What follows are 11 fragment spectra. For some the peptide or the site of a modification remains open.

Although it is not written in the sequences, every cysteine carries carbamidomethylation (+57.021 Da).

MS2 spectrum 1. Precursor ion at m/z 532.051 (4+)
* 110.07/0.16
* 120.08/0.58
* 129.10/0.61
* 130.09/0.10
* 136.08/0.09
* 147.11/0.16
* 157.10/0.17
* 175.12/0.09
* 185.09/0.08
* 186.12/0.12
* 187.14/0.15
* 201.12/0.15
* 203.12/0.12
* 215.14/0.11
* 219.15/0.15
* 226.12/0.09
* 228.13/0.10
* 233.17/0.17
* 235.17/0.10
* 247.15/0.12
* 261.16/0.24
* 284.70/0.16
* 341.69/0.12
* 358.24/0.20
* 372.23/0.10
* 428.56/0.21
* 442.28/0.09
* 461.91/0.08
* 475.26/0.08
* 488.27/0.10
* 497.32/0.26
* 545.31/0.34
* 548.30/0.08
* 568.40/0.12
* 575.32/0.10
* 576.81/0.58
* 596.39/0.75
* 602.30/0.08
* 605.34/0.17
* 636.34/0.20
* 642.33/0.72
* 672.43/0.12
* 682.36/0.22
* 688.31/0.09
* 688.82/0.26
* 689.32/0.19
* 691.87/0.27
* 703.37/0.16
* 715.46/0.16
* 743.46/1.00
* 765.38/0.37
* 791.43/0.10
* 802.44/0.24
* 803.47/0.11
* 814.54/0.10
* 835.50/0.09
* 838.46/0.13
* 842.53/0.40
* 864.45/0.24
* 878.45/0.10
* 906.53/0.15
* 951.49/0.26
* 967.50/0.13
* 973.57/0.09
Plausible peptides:
1) AGRVLVFVMGKEGVHGGGLNK - 0.99
Modified residues: none; Calculated monoisotopic mass: 2124.1626 Da
Fragment annotation: 110.07 (Imm-H); 120.08 (Imm-F); 129.10 (y1-H2O); 130.09 (y1-NH3); 147.11 (y1); 157.10 (int GV); 186.12 (int GK); 219.15 (int VF-CO); 228.13 (int LN); 247.15 (int VF); 261.16 (y2); 341.69 (y7^2); 372.23 (b7^2); 428.56 (y13^3); 497.32 (b5); 545.31 (y6); 548.30 (y11^2); 568.40 (a6); 576.81 (y12^2); 596.39 (b6); 642.33 (y13^2); 682.36 (y7); 691.87 (y14^2); 715.46 (a7); 743.46 (b7); 814.54 (a8); 838.46 (y9); 842.53 (b8); 967.50 (y10); 973.57 (b9)

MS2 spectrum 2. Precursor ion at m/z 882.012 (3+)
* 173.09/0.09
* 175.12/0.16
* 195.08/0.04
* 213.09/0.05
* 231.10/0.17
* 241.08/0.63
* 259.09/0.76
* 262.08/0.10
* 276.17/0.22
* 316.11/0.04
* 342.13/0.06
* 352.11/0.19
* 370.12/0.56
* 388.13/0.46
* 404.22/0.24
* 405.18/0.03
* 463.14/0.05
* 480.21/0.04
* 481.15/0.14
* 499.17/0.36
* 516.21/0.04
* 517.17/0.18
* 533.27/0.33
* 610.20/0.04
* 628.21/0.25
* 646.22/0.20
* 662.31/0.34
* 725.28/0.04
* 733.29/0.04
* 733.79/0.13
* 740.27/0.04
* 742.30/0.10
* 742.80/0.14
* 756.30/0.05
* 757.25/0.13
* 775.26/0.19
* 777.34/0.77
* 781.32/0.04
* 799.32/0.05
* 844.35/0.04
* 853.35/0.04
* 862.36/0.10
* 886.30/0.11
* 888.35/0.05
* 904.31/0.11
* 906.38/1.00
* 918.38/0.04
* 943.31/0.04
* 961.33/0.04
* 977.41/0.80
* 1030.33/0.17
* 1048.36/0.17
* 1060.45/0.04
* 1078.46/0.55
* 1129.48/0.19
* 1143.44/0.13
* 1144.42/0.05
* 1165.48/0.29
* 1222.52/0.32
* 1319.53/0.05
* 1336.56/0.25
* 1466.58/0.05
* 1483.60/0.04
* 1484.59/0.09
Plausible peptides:
1) EEEEEEEGSIM[Oxidation]NGSTAEDEEQTR - 0.99
Modified residues: oxidation on M11; Calculated monoisotopic mass: 2643.0250 Da
Fragment annotation: 173.09 (int TA); 175.12 (y1); 231.10 (a2); 241.08 (b2-H2O); 259.09 (b2); 262.08 (int M[Oxidation]N); 276.17 (y2); 316.11 (int EEG); 370.12 (b3-H2O); 388.13 (b3); 404.22 (y3); 405.18 (int GSIM[Oxidation]); 480.21 (y8-H2O^2); 499.17 (b4-H2O); 517.17 (b4); 533.27 (y4); 628.21 (b5-H2O); 646.22 (b5); 662.31 (y5); 733.29 (y13-H2O^2); 733.79 (y13-NH3^2); 742.30 (y13^2); 742.80 (y13^2 M+1); 757.25 (b6-H2O); 775.26 (b6); 777.34 (y6); 862.36 (y16-NH3^2); 886.30 (b7-H2O); 904.31 (b7); 906.38 (y7); 943.31 (b8-H2O); 961.33 (b8); 977.41 (y8); 1030.33 (b9-H2O); 1048.36 (b9); 1060.45 (y9-H2O); 1078.46 (y9); 1143.44 (b10-H2O); 1165.48 (y10); 1222.52 (y11); 1319.53 (y12-NH3); 1336.56 (y12); 1466.58 (y13-NH3); 1483.60 (y13)

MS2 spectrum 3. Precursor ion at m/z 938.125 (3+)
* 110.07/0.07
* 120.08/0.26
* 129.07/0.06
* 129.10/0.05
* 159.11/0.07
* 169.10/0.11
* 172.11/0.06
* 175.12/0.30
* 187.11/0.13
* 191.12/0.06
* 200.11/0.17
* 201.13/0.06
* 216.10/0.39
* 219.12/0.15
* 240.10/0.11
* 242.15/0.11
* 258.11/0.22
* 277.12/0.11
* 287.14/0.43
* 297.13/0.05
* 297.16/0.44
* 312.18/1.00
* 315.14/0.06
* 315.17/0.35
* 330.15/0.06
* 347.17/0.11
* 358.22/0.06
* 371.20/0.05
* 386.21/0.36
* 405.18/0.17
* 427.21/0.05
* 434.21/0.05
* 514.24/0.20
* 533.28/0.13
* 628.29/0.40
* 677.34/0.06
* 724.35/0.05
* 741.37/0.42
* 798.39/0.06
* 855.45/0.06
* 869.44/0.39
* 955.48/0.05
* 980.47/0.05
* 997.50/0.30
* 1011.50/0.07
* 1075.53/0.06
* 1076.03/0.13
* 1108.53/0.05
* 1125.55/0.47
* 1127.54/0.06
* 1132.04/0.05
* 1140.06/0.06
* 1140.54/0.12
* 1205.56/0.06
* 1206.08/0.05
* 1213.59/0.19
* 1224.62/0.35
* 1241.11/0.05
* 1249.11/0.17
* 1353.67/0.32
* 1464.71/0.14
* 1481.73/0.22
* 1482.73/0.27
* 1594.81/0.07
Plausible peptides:
1) [Acetyl]-VSQAFEQLCLLQEVQQQLNSDHR - 0.90
Modified residues: acetylation on the N-terminus; Calculated monoisotopic mass: 2811.3610 Da
Fragment annotation: 110.07 (Imm-H); 120.08 (Imm-F); 172.11 (int QA-CO); 175.12 (y1); 191.12 (int AF-CO); 200.11 (int QA); 201.13 (a2); 216.10 (int SQ); 219.12 (int AF); 240.10 (int EQ-H2O); 242.15 (int QL); 258.11 (int EQ); 277.12 (int FE); 287.14 (int SQA); 297.16 (int LNS-H2O); 312.18 (y2); 315.17 (int LNS); 347.17 (int QAF); 371.20 (int EQL); 405.18 (int FEQ); 427.21 (y3); 434.21 (int SQAF); 514.24 (y4); 628.29 (y5); 677.34 (y11^2); 724.35 (y6-NH3); 741.37 (y6); 869.44 (y7); 980.47 (y8-NH3); 997.50 (y8); 1108.53 (y9-NH3); 1125.55 (y9); 1224.62 (y10); 1353.67 (y11); 1464.71 (y12-NH3); 1481.73 (y12); 1482.73 (y12 M+1); 1594.81 (y13)

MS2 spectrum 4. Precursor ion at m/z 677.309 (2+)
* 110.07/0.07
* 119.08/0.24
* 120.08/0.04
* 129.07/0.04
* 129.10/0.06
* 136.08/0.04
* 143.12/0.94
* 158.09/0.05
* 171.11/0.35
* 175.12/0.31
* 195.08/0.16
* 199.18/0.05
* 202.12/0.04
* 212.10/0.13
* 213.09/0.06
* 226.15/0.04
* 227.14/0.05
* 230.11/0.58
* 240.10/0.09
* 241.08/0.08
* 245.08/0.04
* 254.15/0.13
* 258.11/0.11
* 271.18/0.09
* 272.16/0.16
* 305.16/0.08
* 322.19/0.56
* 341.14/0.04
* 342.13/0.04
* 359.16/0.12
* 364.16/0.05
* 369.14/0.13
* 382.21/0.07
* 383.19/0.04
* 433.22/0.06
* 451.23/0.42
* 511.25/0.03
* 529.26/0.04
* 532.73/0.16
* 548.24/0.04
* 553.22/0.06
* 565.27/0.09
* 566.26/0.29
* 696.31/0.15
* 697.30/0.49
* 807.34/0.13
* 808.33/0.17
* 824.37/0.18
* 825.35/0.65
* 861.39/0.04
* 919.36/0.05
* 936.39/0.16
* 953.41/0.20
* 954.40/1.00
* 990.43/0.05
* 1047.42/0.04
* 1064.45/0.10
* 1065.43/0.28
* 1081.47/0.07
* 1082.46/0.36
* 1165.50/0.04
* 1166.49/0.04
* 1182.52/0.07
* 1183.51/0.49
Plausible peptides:
1) GITQEQMN[Deamidated]EFR - 0.95
Modified residues: deamidation on N8; Calculated monoisotopic mass: 1352.6031 Da
Fragment annotation: 120.08 (Imm-F); 143.12 (a2); 158.09 (y1-NH3); 171.11 (b2); 175.12 (y1); 202.12 (int TQ-CO); 212.10 (int TQ-H2O); 230.11 (int TQ); 240.10 (int QE-H2O); 245.08 (int N[Deamidated]E); 254.15 (b3-H2O); 258.11 (int QE); 272.16 (b3); 305.16 (y2-NH3); 322.19 (y2); 341.14 (int TQE-H2O); 359.16 (int TQE); 382.21 (b4-H2O); 383.19 (b4-NH3); 433.22 (y3-H2O); 451.23 (y3); 511.25 (b5-H2O); 529.26 (b5); 532.73 (y8-H2O^2); 548.24 (y4-H2O); 566.26 (y4); 697.30 (y5); 807.34 (y6-H2O); 808.33 (y6-NH3); 825.35 (y6); 936.39 (y7-H2O); 954.40 (y7); 1064.45 (y8-H2O); 1065.43 (y8-NH3); 1082.46 (y8); 1165.50 (y9-H2O); 1166.49 (y9-NH3); 1183.51 (y9)

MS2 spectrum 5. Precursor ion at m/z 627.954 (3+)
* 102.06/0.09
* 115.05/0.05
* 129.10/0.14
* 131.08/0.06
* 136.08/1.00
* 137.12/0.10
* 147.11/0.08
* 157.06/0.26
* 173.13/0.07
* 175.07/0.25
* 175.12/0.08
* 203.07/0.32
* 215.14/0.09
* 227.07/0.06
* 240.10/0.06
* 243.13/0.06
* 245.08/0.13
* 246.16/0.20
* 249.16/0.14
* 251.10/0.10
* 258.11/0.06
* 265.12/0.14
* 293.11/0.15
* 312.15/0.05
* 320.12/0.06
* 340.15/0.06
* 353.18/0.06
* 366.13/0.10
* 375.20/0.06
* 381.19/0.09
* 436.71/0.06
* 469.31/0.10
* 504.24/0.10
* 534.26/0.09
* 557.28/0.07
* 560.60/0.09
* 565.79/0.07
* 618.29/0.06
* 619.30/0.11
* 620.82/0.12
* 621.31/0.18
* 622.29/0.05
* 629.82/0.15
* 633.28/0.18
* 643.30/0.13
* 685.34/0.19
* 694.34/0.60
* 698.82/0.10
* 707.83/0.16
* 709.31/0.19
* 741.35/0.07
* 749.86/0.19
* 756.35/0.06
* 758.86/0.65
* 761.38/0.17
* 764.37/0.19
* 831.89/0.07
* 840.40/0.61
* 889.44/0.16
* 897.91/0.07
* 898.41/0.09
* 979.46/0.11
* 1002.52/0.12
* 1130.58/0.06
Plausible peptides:
1) SDYEEQQLQKEEEAR - 0.99
Modified residues: none; Calculated monoisotopic mass: 1880.8388 Da
Fragment annotation: 102.06 (Imm-E); 136.08 (Imm-Y); 175.07 (a2); 175.12 (y1); 203.07 (b2); 240.10 (int EQ-H2O); 246.16 (y2); 258.11 (int EQ); 265.12 (int YE-CO); 293.11 (int YE); 366.13 (b3); 375.20 (y3); 381.19 (y6^2); 436.71 (y7-NH3^2); 504.24 (y4); 557.28 (y9-NH3^2); 560.60 (y13^3); 565.79 (y9^2); 620.82 (y10-H2O^2); 621.31 (y10-NH3^2); 629.82 (y10^2); 633.28 (y5); 685.34 (y11-H2O^2); 694.34 (y11^2); 749.86 (y12-H2O^2); 758.86 (y12^2); 761.38 (y6); 831.89 (y13-NH3^2); 840.40 (y13^2); 889.44 (y7); 897.91 (y14^2); 898.41 (y14^2 M+1); 1002.52 (y8); 1130.58 (y9)

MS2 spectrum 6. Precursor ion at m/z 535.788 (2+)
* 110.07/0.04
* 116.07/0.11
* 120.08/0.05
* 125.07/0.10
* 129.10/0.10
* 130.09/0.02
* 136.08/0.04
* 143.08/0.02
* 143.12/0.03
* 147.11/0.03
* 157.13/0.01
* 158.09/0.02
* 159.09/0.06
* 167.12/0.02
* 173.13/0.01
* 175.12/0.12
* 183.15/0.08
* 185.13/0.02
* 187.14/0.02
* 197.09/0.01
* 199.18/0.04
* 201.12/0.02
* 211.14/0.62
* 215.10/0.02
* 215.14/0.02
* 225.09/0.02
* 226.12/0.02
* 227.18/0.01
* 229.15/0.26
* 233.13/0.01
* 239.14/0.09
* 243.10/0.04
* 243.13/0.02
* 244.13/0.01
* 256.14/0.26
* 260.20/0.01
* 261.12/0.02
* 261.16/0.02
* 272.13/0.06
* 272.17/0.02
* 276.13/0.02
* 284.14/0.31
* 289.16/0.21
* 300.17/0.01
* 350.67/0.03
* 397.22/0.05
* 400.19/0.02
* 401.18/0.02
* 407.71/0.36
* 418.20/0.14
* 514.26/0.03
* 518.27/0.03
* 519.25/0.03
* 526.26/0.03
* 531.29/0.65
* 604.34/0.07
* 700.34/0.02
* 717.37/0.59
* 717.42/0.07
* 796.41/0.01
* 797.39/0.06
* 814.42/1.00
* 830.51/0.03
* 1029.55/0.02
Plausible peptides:
1) [Acetyl]-TIPWLENR - 0.99
Modified residues: acetylation on the N-terminus; Calculated monoisotopic mass: 1069.5556 Da
Fragment annotation: 116.07 (a1); 158.09 (y1-NH3); 159.09 (Imm-W); 175.12 (y1); 183.15 (int IP-CO); 211.14 (int IP); 215.14 (int LE-CO); 229.15 (a2); 239.14 (b2-H2O); 243.13 (int LE); 256.14 (int PW-CO); 272.13 (y2-NH3); 272.17 (int WL-CO); 284.14 (int PW); 289.16 (y2); 300.17 (int WL); 350.67 (y5-NH3^2); 397.22 (int IPW); 400.19 (y3-H2O); 401.18 (y3-NH3); 407.71 (y6^2); 418.20 (y3); 514.26 (y4-NH3); 526.26 (int PWLE); 531.29 (y4); 700.34 (y5-NH3); 717.37 (y5); 796.41 (y6-H2O); 797.39 (y6-NH3); 814.42 (y6)

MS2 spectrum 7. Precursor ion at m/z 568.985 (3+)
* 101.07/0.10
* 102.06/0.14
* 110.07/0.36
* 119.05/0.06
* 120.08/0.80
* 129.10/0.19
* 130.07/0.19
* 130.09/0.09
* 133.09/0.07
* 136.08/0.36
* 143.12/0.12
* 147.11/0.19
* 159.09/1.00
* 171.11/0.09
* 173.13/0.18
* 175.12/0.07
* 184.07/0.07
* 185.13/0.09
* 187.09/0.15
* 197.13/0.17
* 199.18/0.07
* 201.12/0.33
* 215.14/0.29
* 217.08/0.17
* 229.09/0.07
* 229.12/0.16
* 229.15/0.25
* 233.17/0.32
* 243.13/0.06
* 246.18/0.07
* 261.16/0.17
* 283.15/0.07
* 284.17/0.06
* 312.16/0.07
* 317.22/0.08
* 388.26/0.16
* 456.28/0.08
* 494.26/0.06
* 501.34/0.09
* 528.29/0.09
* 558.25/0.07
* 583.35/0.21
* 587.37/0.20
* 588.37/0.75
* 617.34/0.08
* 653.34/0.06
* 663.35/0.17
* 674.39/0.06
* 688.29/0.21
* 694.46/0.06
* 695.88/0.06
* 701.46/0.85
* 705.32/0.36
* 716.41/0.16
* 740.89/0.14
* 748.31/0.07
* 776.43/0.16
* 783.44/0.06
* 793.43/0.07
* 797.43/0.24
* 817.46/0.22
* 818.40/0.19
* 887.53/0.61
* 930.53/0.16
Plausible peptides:
1) IFNTNN[Deamidated]LWISLAAVK - 0.40
2) IFN[Deamidated]TNNLWISLAAVK - 0.35
3) IFNTN[Deamidated]NLWISLAAVK - 0.20
Fragment annotation for the leading candidate: 120.08 (Imm-F); 129.10 (y1-H2O); 130.09 (y1-NH3); 143.12 (int AV-CO); 147.11 (y1); 159.09 (Imm-W); 171.11 (int AV); 173.13 (int IS-CO); 185.13 (int LA); 201.12 (int IS); 229.12 (int N[Deamidated]L); 229.15 (y2-NH3); 233.17 (a2); 246.18 (y2); 261.16 (b2); 317.22 (y3); 388.26 (y4); 501.34 (y5); 588.37 (y6); 688.29 (b6-NH3); 701.46 (y7); 705.32 (b6); 818.40 (b7); 887.53 (y8)

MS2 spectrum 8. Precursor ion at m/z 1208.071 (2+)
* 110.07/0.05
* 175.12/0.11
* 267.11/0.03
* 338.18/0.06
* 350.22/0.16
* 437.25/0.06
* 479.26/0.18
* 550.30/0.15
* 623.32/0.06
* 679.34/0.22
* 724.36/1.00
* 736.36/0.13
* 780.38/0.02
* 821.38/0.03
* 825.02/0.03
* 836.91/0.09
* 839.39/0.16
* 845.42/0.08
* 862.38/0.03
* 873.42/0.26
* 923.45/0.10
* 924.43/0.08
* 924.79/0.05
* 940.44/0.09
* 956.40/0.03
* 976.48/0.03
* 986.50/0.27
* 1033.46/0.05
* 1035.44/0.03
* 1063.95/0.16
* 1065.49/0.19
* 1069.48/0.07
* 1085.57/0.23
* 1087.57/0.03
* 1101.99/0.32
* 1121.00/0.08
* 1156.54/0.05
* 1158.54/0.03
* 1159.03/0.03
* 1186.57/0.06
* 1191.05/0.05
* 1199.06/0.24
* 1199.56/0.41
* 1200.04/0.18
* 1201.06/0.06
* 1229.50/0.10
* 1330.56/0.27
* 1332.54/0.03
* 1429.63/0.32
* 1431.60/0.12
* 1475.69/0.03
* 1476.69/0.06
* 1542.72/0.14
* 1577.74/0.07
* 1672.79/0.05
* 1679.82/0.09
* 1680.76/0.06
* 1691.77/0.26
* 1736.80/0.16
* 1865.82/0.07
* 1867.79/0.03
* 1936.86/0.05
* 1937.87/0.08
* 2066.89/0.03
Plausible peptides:
1) VLHEAEGHIVTCETN[Deamidated]TGEVYR - 0.99
Modified residues: deamidation on N15; Calculated monoisotopic mass: 2414.1172 Da
Fragment annotation: 110.07 (Imm-H); 175.12 (y1); 267.11 (int HE); 338.18 (y2); 350.22 (b3); 437.25 (y3); 479.26 (b4); 550.30 (b5); 623.32 (y5); 679.34 (b6); 724.36 (y6); 736.36 (b7); 821.38 (y7-H2O); 839.39 (y7); 873.42 (b8); 940.44 (y8); 986.50 (b9); 1033.46 (y18^2); 1069.48 (y9); 1085.57 (b10); 1101.99 (y19^2); 1121.00 (b20^2); 1158.54 (y20^2); 1199.06 (precursor-H2O^2); 1199.56 (precursor-NH3^2); 1229.50 (y10); 1330.56 (y11); 1429.63 (y12); 1475.69 (b13); 1476.69 (b13 M+1); 1542.72 (y13); 1691.77 (b15); 1736.80 (y15); 1865.82 (y16); 1936.86 (y17); 1937.87 (y17 M+1)

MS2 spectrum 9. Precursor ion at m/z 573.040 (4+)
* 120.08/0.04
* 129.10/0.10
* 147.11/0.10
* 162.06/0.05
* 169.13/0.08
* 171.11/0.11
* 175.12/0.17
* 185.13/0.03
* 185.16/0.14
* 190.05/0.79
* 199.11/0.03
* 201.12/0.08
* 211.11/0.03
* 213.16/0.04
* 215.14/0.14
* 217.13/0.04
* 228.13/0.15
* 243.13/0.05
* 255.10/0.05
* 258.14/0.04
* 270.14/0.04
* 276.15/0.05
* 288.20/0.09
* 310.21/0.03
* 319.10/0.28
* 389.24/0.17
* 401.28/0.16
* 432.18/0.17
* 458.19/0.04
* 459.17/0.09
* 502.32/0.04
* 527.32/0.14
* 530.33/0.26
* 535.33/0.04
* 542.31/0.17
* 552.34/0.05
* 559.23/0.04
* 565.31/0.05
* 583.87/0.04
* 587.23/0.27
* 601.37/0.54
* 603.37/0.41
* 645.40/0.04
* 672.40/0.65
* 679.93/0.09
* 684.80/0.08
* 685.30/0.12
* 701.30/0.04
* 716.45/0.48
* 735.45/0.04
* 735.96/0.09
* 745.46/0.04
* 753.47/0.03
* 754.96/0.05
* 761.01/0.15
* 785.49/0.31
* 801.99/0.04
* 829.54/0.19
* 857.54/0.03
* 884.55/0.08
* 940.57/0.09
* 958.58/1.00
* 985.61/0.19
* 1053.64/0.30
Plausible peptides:
1) VQDDEVGDGTTSVTVLAAELLR via the M+1 peak - 0.90
Modified residues: none; Calculated monoisotopic mass: 2287.1543 Da
Fragment annotation: 175.12 (y1); 211.11 (b2-NH3); 228.13 (b2); 288.20 (y2); 401.28 (y3); 458.19 (b4); 459.17 (int DDEV); 530.33 (y4); 587.23 (b5); 601.37 (y5); 672.40 (y6); 785.49 (y7); 884.55 (y8); 985.61 (y9)

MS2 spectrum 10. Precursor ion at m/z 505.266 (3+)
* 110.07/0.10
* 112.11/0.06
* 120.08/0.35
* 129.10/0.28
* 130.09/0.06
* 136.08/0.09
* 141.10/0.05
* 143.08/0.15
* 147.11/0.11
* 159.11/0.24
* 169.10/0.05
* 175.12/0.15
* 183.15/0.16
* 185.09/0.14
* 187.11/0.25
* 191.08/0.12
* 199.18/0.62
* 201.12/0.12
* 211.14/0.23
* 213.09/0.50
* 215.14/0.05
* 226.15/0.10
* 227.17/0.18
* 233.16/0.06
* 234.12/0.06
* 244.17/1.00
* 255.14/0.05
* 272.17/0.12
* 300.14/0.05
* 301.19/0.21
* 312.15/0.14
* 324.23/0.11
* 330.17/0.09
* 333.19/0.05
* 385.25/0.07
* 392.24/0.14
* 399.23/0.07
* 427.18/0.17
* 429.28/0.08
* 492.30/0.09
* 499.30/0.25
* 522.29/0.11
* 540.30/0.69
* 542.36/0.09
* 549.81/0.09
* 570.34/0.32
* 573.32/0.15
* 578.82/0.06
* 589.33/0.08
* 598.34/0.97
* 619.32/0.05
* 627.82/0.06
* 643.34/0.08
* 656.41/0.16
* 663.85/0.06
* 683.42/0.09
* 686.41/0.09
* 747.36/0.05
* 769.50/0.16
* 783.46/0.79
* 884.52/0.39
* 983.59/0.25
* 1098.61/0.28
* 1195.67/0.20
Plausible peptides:
1) VSMPDVDLNLKGPK via the M+1 peak - 0.90
Modified residues: none; Calculated monoisotopic mass: 1511.8018 Da
Fragment annotation: 129.10 (y1-H2O); 130.09 (y1-NH3); 147.11 (y1); 159.11 (a2); 169.10 (b2-H2O); 185.09 (int PD-CO); 187.11 (b2); 213.09 (int PD); 226.15 (y2-H2O); 244.17 (y2); 300.14 (b3-H2O); 301.19 (y3); 312.15 (int PDV); 385.25 (y7^2); 399.23 (y11^3); 427.18 (int PDVD); 429.28 (y4); 492.30 (y9^2); 542.36 (y5); 549.81 (y10^2); 589.33 (y11-H2O^2); 598.34 (y11^2); 656.41 (y6); 663.85 (y12^2); 769.50 (y7); 884.52 (y8); 983.59 (y9); 1098.61 (y10); 1195.67 (y11)

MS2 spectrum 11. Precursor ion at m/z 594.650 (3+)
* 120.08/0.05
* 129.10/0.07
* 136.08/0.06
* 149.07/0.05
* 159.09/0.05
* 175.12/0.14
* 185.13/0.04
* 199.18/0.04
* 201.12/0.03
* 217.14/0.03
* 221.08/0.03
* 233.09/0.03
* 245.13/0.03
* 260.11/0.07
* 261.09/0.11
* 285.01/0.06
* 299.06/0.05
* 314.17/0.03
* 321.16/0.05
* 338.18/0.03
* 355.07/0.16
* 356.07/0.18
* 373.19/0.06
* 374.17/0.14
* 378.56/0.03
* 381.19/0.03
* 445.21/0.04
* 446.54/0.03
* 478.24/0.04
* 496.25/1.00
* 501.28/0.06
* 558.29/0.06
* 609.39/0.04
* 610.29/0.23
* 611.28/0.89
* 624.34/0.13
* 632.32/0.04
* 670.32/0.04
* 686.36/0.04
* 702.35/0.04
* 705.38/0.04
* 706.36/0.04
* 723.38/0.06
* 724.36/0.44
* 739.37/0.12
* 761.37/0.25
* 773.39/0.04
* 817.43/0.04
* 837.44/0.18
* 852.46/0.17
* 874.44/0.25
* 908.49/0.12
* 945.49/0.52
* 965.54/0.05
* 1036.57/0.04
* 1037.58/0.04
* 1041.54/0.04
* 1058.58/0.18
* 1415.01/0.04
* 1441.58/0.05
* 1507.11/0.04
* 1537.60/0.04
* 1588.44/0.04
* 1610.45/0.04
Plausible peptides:
1) KMQLMELAILN[Deamidated]GTYR - 0.99
Modified residues: deamidation on N11; Calculated monoisotopic mass: 1780.9216 Da
Fragment annotation: 136.08 (Imm-Y); 175.12 (y1); 185.13 (int LA); 217.14 (int LM-CO); 233.09 (int ME-CO); 245.13 (int LM); 260.11 (int MQ); 261.09 (int ME); 321.16 (y2-NH3); 338.18 (y2); 373.19 (int MQL); 374.17 (int LME); 381.19 (b6^2); 445.21 (int MELA); 478.24 (y4-H2O); 496.25 (y4); 501.28 (b4); 611.28 (y5); 632.32 (b5); 706.36 (y6-H2O); 724.36 (y6); 761.37 (b6); 837.44 (y7); 874.44 (b7); 908.49 (y8); 945.49 (b8); 1041.54 (b9-NH3); 1058.58 (b9)

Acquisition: Organism of origin: Homo sapiens. Protease used: trypsin. Note that fragmentation was by HCD.